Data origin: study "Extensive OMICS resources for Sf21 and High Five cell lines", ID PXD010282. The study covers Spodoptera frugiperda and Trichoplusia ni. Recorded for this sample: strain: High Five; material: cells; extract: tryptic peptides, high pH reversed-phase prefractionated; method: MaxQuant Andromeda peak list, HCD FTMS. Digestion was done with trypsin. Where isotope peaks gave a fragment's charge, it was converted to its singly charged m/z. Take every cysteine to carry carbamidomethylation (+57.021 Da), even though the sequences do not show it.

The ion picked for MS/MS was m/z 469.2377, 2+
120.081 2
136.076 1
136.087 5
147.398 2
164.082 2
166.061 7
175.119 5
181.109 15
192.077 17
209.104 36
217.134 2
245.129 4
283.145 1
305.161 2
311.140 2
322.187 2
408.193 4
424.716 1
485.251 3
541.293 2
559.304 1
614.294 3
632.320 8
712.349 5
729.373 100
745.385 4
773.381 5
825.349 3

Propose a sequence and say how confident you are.
AHPFYFR 0.99

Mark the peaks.
120.081 immonium F, 136.076 immonium Y, 175.119 y1, 181.109 a2, 209.104 b2, 217.134 int. PF-CO, 245.129 int. PF, 283.145 int. FY-CO, 305.161 y2-NH3, 311.140 int. FY, 322.187 y2, 408.193 int. PFY, 485.251 y3, 632.320 y4, 712.349 y5-NH3, 729.373 y5

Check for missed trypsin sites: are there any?
Zero missed sites.

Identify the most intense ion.
It is y5 at m/z 729.373: the last 5 residues (PFYFR), charge 1+.

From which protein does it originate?
N-alpha-acetyltransferase 15, NatA auxiliary subunit (LOC118271157, A0A9R0DSH6, Spodoptera frugiperda), residues 550 to 556 (other genes whose proteins hold it: 3).